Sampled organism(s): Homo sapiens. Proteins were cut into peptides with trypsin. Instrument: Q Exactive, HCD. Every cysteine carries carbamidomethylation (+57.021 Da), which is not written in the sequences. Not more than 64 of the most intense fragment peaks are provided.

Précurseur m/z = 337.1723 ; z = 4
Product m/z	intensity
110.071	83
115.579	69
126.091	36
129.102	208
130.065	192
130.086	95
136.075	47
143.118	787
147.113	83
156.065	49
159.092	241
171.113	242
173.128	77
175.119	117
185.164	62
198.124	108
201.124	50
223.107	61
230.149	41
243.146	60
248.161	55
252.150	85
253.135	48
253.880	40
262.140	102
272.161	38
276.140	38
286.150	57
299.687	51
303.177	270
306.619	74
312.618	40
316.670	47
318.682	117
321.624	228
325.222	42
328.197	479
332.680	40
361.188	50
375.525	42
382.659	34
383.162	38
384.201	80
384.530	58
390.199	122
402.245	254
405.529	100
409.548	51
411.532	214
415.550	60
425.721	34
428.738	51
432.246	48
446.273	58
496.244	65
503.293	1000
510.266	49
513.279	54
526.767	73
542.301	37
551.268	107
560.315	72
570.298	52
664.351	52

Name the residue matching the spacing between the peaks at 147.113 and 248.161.
A difference of 101.048 is observed; it matches threonine (T), residue mass 101.048.

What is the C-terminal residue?
Lysine (K).

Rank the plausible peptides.
LERQHWTM[Oxidation]TK (98%)

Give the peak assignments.
m/z 110.071: imm H
m/z 115.579: y2-H2O++
m/z 129.102: y1-H2O+
m/z 130.086: y1-NH3+
m/z 147.113: y1+
m/z 159.092: imm W
m/z 230.149: y2-H2O+
m/z 248.161: y2+
m/z 332.680: b5++
m/z 411.532: y9+++
m/z 425.721: b6++
m/z 432.246: y4-CH4SO+
m/z 496.244: y4+
m/z 510.266: b4-NH3+
m/z 664.351: b5+

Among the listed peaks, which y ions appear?
y1, y2, y4 and y9.